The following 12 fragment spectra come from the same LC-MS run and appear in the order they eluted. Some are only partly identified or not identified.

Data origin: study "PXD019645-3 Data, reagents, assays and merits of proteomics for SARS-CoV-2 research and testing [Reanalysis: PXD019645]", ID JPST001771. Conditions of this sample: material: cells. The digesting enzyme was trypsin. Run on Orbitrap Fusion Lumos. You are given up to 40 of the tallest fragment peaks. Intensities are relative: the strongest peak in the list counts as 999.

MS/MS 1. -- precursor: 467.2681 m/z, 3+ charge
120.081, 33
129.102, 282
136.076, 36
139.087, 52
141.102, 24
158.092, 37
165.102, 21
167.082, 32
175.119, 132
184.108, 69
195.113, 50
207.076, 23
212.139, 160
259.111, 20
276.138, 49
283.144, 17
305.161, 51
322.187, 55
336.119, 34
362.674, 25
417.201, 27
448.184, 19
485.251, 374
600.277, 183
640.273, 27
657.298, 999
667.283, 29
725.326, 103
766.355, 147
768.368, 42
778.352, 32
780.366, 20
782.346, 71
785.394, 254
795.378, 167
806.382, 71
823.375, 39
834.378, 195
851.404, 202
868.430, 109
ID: no reliable match

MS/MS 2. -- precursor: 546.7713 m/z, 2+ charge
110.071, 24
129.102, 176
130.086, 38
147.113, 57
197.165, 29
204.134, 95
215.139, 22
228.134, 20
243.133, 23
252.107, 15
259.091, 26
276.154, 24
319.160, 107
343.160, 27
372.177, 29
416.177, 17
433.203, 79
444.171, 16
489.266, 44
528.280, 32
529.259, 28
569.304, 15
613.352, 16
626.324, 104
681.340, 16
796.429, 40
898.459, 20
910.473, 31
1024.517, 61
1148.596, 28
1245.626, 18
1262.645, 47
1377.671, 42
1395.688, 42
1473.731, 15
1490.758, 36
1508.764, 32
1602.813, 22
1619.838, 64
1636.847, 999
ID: unknown

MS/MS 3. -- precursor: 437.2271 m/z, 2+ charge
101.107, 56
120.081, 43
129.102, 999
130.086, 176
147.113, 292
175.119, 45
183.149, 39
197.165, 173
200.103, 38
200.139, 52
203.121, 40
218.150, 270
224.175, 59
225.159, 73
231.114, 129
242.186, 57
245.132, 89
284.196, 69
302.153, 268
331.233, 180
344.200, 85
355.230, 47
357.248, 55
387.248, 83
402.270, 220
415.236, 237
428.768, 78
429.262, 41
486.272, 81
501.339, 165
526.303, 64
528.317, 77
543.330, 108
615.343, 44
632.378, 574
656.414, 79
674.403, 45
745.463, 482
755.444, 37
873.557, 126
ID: none found

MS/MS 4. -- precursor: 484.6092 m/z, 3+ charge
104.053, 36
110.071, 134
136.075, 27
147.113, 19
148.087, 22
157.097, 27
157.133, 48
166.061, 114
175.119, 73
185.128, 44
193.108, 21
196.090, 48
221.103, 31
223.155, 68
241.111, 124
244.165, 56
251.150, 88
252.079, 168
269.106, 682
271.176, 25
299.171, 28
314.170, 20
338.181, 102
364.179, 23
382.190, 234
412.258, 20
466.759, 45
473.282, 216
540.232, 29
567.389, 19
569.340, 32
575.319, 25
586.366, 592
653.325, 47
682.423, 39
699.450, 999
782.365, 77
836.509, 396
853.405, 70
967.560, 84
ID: unassigned

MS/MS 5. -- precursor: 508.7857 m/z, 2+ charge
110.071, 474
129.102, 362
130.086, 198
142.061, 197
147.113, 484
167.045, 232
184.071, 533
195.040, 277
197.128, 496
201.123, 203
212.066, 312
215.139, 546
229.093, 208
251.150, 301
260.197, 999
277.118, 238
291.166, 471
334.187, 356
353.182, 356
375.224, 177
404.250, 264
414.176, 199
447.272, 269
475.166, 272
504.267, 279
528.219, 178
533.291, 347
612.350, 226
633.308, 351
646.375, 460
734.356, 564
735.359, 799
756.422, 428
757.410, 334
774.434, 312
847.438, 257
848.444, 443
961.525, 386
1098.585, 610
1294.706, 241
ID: EIQLEISGK
Est. probability: 98%
Bonds covered: 6 of 8; Residues the ladder does not order: E1-I2, S7-G8
Fragment assignments:
* 129.10 = y1-H2O
* 130.09 = y1-NH3
* 147.11 = y1
* 215.14 = a2
* 291.17 = y3
* 353.18 = b3-H2O
* 404.25 = y4
* 533.29 = y5
* 646.38 = y6
* 756.42 = y7-H2O
* 757.41 = y7-NH3
* 774.43 = y7

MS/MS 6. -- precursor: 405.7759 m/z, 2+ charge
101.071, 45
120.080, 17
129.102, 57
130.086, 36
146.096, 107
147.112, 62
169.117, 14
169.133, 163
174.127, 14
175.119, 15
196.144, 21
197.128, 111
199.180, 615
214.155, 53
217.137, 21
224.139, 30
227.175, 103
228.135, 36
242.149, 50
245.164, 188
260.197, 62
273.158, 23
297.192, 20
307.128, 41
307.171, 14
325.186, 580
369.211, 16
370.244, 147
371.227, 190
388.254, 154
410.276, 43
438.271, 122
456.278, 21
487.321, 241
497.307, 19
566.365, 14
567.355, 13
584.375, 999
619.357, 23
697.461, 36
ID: ILPVQLK
Est. probability: 98%
Bonds covered: 6 of 6; Residues the ladder does not order: none
Fragment assignments:
* 101.07 = imm. Q
* 129.10 = y1-H2O
* 130.09 = y1-NH3
* 147.11 = y1
* 169.13 = internal PV-CO
* 197.13 = internal PV
* 199.18 = a2
* 214.16 = internal QL-CO
* 227.18 = b2
* 228.14 = internal VQ
* 242.15 = internal QL
* 260.20 = y2
* 325.19 = internal PVQ
* 370.24 = y3-H2O
* 371.23 = y3-NH3
* 388.25 = y3
* 438.27 = internal LPVQ
* 487.32 = y4
* 584.38 = y5
* 697.46 = y6

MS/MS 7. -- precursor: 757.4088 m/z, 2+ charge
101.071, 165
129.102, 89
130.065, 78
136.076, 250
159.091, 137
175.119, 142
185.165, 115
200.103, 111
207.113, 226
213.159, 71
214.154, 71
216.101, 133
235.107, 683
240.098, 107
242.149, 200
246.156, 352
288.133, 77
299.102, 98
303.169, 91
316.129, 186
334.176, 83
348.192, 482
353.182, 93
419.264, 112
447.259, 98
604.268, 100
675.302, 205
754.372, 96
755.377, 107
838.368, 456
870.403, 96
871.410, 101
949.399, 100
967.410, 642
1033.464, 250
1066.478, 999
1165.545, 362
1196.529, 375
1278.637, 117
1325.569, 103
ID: none found

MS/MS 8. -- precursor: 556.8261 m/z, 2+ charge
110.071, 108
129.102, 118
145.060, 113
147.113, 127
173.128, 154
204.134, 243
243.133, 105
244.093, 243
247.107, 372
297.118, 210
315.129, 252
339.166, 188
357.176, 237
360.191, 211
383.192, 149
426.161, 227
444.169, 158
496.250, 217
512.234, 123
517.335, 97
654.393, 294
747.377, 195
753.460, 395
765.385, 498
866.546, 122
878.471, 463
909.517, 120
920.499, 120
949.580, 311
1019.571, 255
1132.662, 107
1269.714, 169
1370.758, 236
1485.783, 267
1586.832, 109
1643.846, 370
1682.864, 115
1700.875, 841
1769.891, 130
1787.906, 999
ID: unassigned
Several fragments fit a peptide of similar m/z: TVAHSPTALISGGTDTHLVFRPLMEK (5+, m/z 556.50): y1 147.11, b5 496.25, b8 765.39, b9 878.47, y7 920.50, y8 1019.57, y9 1132.66, y10 1269.71, y11 1370.76, y12 1485.78, y13 1586.83, y15 1700.88, y16 1787.91

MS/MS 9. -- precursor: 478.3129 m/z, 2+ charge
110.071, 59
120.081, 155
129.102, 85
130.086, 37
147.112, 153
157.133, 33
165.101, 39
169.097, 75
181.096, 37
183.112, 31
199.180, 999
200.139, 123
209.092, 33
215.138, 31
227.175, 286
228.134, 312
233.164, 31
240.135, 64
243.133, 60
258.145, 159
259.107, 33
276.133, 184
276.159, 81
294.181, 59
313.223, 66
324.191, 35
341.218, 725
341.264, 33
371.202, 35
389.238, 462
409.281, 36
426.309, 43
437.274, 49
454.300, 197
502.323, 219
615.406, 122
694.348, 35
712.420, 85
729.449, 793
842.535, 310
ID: LLQVLLEK
Est. probability: 90%
Bonds covered: 5 of 7; Residues the ladder does not order: Q3-V4, L6-E7
Fragment assignments:
* 129.10 = y1-H2O
* 130.09 = y1-NH3
* 147.11 = y1
* 199.18 = a2
* 200.14 = internal QV-CO
* 215.14 = internal LE-CO
* 227.18 = b2
* 228.13 = internal QV
* 243.13 = internal LE
* 258.15 = y2-H2O
* 341.22 = internal LQV
* 389.24 = y3
* 426.31 = a4
* 437.27 = b4-NH3
* 454.30 = b4
* 502.32 = y4
* 712.42 = y6-NH3
* 729.45 = y6
* 842.54 = y7

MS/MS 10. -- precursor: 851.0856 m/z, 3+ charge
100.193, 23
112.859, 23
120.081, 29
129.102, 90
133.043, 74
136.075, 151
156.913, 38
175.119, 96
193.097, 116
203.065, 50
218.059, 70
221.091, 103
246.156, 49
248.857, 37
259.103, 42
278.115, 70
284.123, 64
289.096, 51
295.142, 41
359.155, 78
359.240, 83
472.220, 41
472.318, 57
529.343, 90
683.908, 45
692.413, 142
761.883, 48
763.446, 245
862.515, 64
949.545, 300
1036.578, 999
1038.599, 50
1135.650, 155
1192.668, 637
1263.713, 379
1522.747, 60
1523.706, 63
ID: unidentified

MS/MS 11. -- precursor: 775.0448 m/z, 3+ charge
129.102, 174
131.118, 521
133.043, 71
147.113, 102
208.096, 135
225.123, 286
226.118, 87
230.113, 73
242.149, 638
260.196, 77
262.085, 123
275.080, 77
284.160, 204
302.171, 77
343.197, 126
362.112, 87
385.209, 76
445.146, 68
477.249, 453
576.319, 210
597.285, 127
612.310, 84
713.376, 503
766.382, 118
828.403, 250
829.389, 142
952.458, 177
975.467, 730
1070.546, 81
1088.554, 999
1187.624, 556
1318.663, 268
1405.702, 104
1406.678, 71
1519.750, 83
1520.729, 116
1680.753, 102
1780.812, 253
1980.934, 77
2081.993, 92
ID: LQTSLTC[Carbamidomethyl]NSMVLFDHVGC[Carbamidomethyl]LK
Est. probability: 99%
Bonds covered: 16 of 19; Residues the ladder does not order: L1-Q2, S4-L5, T6-C7
Fragment assignments:
* 129.10 = y1-H2O
* 133.04 = imm. C(cam)
* 147.11 = y1
* 225.12 = b2-NH3
* 230.11 = internal QT
* 242.15 = b2
* 260.20 = y2
* 262.09 = internal TC[Carbamidomethyl]
* 275.08 = internal C[Carbamidomethyl]N
* 284.16 = internal TSL-H2O
* 302.17 = internal TSL
* 343.20 = b3
* 362.11 = internal C[Carbamidomethyl]NS
* 477.25 = y4
* 576.32 = y5
* 713.38 = y6
* 828.40 = y7
* 952.46 = b17++
* 975.47 = y8
* 1070.55 = y9-H2O
* 1088.55 = y9
* 1187.62 = y10
* 1318.66 = y11
* 1405.70 = y12
* 1519.75 = y13
* 1780.81 = y15
* 1980.93 = y17
* 2081.99 = y18

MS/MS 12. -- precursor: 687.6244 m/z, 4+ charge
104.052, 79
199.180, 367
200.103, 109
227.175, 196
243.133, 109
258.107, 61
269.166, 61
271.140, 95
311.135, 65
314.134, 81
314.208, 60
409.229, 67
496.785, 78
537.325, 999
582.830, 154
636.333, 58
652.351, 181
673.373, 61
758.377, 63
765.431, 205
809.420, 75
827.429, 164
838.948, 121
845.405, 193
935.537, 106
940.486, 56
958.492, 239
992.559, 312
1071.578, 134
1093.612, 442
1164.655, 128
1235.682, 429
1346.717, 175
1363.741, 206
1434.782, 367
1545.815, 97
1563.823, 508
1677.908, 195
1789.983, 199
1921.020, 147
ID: no reliable match